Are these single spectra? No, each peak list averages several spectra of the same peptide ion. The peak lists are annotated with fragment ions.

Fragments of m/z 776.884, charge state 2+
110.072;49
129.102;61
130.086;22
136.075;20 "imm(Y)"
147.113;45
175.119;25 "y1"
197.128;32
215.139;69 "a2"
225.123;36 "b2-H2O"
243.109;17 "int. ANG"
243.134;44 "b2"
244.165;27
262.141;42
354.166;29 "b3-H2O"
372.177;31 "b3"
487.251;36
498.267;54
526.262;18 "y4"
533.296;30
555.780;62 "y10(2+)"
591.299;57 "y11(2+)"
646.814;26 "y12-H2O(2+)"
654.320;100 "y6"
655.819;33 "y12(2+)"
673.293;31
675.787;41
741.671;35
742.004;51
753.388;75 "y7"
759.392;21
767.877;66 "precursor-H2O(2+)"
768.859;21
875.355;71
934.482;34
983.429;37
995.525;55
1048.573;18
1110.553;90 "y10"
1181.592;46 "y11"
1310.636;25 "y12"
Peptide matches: {"ELEANGK(cm)VGATYSR": "very high"}
Molecular formula: C65H105N19O25
Calculated mass: 1551.7529 Da
Cleavages seen: 7 of 13
Taxon: Escherichia coli
Residues the ladder does not order: E1-L2, N5-K7, G9-A10, T11-S13

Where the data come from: Biological source: Escherichia coli. Fragment ions were generated by HCD.